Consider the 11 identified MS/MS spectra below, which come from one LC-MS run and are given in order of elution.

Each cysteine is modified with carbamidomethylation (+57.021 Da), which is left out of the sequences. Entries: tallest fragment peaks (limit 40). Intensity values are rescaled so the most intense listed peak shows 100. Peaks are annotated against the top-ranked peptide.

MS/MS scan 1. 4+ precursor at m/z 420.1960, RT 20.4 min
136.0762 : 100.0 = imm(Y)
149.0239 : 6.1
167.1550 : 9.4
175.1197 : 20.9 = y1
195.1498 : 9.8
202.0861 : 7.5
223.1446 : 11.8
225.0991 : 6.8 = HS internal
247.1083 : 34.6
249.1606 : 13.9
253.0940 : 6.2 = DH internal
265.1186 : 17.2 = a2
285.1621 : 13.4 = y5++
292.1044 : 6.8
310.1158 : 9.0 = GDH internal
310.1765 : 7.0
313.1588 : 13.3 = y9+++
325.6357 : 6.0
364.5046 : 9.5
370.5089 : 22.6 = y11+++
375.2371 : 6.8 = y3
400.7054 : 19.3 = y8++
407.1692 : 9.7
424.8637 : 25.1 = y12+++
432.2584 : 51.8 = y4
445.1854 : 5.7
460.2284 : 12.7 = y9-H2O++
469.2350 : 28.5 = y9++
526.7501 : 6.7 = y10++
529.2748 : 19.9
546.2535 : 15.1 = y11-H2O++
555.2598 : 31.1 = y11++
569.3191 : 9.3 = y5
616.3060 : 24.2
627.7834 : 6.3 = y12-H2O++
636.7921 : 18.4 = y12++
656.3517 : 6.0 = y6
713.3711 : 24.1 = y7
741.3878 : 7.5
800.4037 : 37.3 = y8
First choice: EYIYGDHSGSHGSIR (confident)
Bond coverage: 11 of 14 | Observed mass: 1676.755 Da

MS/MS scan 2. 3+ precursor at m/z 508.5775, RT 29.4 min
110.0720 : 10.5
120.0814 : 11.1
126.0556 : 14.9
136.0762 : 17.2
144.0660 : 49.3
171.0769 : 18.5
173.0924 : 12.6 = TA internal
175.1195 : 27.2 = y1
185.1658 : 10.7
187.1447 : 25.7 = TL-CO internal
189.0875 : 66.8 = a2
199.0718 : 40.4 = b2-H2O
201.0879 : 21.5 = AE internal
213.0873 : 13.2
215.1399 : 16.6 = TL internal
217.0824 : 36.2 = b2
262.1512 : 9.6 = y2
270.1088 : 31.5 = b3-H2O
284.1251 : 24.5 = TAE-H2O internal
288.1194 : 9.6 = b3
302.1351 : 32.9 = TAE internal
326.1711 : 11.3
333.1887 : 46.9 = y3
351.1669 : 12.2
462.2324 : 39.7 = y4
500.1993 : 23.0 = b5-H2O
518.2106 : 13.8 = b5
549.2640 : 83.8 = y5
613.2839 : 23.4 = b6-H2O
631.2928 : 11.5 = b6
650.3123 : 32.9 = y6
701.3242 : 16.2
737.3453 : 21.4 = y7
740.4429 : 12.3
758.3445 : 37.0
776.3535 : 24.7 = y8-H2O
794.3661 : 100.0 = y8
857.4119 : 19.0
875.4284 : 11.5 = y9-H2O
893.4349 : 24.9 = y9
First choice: DTAETLVGSTSEASR (confident)
Bond coverage: 12 of 14 | Observed mass: 1522.711 Da

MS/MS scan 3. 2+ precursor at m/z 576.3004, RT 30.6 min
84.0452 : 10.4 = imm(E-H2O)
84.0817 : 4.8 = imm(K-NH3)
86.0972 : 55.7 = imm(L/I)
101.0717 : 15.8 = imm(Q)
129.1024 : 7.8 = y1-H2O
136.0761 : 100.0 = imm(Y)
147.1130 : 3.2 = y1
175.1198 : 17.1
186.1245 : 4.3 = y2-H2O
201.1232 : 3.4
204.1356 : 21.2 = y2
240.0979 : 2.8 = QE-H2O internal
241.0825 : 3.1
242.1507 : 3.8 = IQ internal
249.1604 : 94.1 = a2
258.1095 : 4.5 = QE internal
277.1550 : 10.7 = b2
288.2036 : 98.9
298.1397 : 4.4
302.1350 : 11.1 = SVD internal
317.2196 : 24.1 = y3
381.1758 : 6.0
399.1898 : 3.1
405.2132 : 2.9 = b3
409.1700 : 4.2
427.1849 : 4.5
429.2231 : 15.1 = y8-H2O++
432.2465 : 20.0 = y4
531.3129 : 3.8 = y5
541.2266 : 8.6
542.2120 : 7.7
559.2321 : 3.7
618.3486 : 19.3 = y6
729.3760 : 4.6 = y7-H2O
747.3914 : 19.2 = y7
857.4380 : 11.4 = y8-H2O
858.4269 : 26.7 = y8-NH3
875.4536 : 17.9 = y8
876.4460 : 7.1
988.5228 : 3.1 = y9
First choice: YIQESVDLGK (confident)
Bond coverage: 9 of 9 | Observed mass: 1150.586 Da

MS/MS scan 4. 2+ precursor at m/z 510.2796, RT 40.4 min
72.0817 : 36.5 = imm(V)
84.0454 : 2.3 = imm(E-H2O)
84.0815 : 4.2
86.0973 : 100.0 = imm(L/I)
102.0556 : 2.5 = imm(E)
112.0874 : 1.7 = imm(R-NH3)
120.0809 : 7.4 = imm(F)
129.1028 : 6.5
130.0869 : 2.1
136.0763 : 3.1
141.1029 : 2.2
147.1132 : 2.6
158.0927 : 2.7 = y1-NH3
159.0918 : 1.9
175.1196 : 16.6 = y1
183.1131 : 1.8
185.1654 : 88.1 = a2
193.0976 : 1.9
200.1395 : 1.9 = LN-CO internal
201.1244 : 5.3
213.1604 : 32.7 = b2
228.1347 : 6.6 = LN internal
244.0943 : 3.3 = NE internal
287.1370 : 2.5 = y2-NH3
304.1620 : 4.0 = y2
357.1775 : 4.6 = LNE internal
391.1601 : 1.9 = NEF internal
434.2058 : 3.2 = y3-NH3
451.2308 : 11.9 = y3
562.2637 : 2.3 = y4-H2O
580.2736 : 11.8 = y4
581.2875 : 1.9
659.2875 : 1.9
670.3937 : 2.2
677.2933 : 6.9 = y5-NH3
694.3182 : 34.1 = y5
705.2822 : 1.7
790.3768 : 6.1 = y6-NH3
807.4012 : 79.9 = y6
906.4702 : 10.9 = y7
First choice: LVLNEFER (confident)
Bond coverage: 7 of 7 | Observed mass: 1018.545 Da

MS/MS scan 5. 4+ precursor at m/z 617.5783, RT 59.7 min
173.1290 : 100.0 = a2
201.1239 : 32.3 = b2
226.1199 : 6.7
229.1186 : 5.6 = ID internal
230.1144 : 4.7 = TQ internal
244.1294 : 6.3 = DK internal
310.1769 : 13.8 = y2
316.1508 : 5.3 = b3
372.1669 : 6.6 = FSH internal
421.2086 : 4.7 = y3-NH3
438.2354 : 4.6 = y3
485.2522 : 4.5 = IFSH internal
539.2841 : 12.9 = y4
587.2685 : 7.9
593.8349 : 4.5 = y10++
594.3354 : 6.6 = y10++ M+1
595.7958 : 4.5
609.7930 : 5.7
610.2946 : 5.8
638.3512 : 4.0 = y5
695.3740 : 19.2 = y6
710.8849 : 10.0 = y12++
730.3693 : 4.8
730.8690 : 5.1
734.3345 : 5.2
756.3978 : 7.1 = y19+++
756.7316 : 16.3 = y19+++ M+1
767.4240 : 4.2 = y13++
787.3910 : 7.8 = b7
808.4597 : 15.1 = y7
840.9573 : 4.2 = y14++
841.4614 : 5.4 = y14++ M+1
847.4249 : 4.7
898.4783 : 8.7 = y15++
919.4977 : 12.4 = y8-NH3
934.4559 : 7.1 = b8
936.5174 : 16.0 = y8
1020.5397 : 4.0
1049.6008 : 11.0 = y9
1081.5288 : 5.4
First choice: SIDLDKDFIFSHIQLGVTQYK (confident)
Bond coverage: 15 of 20 | Observed mass: 2466.284 Da

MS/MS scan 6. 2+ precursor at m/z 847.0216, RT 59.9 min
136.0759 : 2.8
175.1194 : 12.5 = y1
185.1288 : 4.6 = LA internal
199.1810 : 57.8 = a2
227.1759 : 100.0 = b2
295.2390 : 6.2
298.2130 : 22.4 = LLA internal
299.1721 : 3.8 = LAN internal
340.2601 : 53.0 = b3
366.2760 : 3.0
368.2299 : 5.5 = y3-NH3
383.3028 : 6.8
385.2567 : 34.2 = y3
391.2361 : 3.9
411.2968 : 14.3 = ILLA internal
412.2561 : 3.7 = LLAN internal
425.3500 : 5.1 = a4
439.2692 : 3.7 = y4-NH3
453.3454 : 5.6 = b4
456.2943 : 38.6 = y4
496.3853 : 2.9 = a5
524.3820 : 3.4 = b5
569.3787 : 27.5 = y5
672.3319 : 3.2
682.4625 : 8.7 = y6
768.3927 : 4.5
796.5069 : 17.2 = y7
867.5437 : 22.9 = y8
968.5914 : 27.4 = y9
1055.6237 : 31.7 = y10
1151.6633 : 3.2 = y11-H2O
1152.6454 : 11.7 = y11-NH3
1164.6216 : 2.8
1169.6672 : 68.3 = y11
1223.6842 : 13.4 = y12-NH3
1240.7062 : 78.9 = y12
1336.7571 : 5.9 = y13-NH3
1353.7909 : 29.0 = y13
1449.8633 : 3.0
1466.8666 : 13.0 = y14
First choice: LILLANSTANIIAPIR (confident)
Bond coverage: 13 of 15 | Observed mass: 1692.029 Da

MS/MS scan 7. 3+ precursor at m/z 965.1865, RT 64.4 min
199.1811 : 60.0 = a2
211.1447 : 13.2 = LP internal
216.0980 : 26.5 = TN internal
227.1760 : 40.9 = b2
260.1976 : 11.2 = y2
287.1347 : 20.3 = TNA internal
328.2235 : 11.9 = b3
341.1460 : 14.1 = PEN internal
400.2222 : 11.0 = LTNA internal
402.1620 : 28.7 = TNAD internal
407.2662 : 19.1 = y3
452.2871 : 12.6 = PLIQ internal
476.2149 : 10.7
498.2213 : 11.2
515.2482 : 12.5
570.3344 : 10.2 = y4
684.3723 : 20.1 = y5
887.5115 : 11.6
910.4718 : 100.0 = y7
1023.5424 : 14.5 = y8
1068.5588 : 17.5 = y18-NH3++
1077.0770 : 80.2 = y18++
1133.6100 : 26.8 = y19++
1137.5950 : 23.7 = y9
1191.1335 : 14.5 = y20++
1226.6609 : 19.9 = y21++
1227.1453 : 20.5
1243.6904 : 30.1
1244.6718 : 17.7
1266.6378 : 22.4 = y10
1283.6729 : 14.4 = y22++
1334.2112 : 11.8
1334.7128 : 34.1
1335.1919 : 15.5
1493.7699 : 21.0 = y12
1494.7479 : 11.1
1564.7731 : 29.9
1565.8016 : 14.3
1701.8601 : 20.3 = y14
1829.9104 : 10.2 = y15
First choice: LLTNADLPLIQHANLENLPENYFLK (confident)
Bond coverage: 17 of 24 | Observed mass: 2892.538 Da

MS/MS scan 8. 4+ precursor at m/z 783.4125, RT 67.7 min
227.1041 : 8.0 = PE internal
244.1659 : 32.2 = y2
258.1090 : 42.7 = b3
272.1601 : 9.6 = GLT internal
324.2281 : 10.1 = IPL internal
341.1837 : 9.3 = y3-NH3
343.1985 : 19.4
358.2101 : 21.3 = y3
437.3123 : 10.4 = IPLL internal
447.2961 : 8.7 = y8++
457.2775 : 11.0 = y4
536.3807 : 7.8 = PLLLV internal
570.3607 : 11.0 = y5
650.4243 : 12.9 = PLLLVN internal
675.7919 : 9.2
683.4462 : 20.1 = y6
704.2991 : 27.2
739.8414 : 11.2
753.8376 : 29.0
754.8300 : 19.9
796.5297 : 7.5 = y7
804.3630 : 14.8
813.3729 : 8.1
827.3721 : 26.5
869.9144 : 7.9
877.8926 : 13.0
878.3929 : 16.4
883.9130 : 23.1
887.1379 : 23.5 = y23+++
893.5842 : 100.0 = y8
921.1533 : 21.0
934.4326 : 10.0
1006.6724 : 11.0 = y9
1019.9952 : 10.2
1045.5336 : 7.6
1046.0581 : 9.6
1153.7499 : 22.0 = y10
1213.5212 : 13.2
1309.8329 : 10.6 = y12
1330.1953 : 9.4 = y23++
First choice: AEGLTPELDDERGWDHGVFIPLLLVNPK (fairly confident)
Bond coverage: 12 of 27 | Observed mass: 3129.621 Da

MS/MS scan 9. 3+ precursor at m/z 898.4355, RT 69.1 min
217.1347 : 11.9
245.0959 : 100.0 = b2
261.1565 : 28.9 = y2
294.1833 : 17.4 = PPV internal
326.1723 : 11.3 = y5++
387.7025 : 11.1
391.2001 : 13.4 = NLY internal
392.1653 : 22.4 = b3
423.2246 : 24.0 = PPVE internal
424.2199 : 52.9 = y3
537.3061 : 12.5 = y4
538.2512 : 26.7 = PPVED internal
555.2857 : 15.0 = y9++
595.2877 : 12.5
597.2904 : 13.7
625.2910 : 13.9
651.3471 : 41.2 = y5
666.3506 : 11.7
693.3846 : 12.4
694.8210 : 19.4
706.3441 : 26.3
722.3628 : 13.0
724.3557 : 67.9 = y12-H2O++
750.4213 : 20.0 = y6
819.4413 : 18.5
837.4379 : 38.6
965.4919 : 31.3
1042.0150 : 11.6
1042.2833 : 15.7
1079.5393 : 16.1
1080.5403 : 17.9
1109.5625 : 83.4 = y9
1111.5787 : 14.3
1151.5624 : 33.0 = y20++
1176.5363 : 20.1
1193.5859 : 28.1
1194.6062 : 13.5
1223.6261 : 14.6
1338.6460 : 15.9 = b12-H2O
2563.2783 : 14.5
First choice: (ac)-AMFPPVEDSVLQNNPDFVNLYNK (fairly confident)
Bond coverage: 8 of 22 | Observed mass: 2692.285 Da

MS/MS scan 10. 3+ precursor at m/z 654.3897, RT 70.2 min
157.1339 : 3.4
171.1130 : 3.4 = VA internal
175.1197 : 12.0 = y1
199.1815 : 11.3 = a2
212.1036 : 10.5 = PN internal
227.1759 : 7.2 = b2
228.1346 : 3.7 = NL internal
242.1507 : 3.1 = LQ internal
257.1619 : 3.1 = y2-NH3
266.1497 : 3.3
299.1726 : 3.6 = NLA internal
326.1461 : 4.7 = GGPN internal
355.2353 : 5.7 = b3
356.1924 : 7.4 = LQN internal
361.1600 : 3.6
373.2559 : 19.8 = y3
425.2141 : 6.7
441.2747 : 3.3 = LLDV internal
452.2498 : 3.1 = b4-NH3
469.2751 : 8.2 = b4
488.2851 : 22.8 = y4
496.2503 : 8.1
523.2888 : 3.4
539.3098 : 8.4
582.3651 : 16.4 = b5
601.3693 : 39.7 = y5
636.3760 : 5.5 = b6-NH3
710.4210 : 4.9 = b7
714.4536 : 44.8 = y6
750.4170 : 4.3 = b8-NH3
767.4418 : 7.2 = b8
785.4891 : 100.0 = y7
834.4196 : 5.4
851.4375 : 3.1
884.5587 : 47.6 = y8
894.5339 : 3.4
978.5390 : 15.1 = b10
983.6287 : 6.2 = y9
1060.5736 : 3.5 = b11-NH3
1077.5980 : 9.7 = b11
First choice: ILQNLAGGPNVVALLDVVR (confident)
Bond coverage: 14 of 18 | Observed mass: 1960.147 Da

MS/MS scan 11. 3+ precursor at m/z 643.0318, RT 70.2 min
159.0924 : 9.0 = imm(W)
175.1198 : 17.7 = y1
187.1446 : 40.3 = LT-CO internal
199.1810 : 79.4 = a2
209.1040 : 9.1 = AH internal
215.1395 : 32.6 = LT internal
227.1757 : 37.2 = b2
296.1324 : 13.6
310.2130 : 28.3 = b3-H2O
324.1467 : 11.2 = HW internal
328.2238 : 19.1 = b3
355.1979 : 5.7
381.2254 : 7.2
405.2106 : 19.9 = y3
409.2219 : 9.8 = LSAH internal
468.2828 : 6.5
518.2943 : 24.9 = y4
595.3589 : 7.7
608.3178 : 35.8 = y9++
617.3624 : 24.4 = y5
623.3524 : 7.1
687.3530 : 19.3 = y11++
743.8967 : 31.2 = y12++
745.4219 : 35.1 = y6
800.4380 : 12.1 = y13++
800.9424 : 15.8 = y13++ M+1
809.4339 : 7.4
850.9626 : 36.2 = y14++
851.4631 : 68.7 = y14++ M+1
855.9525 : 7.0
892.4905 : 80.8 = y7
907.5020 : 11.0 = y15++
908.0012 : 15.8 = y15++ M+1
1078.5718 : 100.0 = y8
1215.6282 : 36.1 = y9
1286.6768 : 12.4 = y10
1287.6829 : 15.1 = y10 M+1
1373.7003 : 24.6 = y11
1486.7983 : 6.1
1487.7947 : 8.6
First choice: ILTLLSAHWFQVLTER (confident)
Bond coverage: 14 of 15 | Observed mass: 1926.074 Da

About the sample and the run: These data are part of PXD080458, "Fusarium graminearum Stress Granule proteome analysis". Organism of origin: Fusarium graminearum. Sample conditions: extract: stress granule-enriched fraction. Peptides were generated by digestion with trypsin. Which instrument? Q Exactive.